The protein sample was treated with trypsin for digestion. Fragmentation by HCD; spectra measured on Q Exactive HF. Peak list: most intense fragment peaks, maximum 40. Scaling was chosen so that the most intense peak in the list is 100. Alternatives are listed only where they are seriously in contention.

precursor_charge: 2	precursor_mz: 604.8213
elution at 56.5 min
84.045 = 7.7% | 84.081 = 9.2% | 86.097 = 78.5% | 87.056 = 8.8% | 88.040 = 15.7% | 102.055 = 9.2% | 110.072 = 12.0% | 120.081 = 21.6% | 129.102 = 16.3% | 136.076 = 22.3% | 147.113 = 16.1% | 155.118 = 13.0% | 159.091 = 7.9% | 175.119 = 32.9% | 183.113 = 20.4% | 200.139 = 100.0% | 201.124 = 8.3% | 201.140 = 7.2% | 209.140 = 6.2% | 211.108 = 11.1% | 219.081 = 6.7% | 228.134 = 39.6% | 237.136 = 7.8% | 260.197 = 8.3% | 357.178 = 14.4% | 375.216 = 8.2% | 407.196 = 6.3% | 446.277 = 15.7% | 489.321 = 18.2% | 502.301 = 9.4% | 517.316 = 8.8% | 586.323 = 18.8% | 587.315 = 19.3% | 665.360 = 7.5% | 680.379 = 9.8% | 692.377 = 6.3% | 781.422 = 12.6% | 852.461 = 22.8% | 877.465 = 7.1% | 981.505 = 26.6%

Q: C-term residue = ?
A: Lysine (K)

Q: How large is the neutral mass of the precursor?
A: Applying (m/z − 1.00728) × 2 yields 1207.628 Da.

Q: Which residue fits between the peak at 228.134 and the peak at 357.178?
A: The gap amounts to 129.044; the matching residue is glutamate (E) at residue mass 129.043.

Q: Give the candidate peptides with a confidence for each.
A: NLEATYAWLK (confidence 99%)

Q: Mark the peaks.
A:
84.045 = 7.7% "immonium E-H2O" | 84.081 = 9.2% "immonium K-NH3" | 86.097 = 78.5% "immonium L/I" | 87.056 = 8.8% "a1" | 88.040 = 15.7% "none" | 102.055 = 9.2% "immonium E" | 110.072 = 12.0% "none" | 120.081 = 21.6% "none" | 129.102 = 16.3% "y1-H2O" | 136.076 = 22.3% "immonium Y" | 147.113 = 16.1% "y1" | 155.118 = 13.0% "none" | 159.091 = 7.9% "immonium W" | 175.119 = 32.9% "none" | 183.113 = 20.4% "none" | 200.139 = 100.0% "a2" | 201.124 = 8.3% "none" | 201.140 = 7.2% "none" | 209.140 = 6.2% "none" | 211.108 = 11.1% "b2-NH3" | 219.081 = 6.7% "none" | 228.134 = 39.6% "b2" | 237.136 = 7.8% "none" | 260.197 = 8.3% "y2" | 357.178 = 14.4% "b3" | 375.216 = 8.2% "none" | 407.196 = 6.3% "none" | 446.277 = 15.7% "y3" | 489.321 = 18.2% "none" | 502.301 = 9.4% "none" | 517.316 = 8.8% "y4" | 586.323 = 18.8% "none" | 587.315 = 19.3% "none" | 665.360 = 7.5% "none" | 680.379 = 9.8% "y5" | 692.377 = 6.3% "none" | 781.422 = 12.6% "y6" | 852.461 = 22.8% "y7" | 877.465 = 7.1% "none" | 981.505 = 26.6% "y8"